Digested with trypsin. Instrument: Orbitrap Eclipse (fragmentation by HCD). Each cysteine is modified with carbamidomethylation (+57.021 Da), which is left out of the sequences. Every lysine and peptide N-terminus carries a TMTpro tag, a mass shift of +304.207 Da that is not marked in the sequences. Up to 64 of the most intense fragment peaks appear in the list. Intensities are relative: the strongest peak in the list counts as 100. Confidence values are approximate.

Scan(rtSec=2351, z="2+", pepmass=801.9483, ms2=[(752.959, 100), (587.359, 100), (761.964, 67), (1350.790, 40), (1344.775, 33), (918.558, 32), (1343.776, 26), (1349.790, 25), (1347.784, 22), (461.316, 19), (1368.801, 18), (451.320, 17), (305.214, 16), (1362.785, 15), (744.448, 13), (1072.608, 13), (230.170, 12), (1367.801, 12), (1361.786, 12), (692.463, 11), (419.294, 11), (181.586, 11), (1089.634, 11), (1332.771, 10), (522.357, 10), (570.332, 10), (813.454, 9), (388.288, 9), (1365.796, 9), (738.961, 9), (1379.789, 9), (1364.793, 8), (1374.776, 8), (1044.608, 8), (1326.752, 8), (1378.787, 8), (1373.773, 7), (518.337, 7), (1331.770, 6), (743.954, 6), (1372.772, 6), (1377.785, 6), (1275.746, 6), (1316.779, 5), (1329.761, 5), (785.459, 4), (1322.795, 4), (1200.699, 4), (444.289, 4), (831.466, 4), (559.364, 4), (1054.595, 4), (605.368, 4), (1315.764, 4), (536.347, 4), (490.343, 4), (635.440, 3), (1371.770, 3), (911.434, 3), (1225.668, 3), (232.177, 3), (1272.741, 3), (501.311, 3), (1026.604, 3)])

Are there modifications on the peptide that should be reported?
Yes. Modification entry: phosphorylation on S3.

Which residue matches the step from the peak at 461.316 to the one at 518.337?
The spacing of 57.021 matches glycine (G), whose residue mass is 57.021.

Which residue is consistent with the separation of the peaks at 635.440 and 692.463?
The gap is 57.023, which matches glycine (G), residue mass 57.021.

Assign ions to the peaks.
305.214 (tag ion), 451.320 (y1), 461.316 (b1), 490.343 (a2), 501.311 (b2-NH3), 518.337 (b2), 522.357 (y2), 587.359 (b3-H3PO4), 635.440 (y3), 692.463 (y4), 752.959 (parent-H3PO4 2+), 813.454 (b5-H3PO4), 911.434 (b5), 918.558 (y6), 1044.608 (y8-H3PO4), 1054.595 (b8-H3PO4)

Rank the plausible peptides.
RGS[Phospho]PEGLAK (confidence 99%)

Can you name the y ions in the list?
y1, y2, y3, y4 and y6.

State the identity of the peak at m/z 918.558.
The m/z 918.558 peak is y6, meaning the last 6 residues (PEGLAK), charge 1+.

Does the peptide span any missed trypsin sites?
1 left uncut: after R1.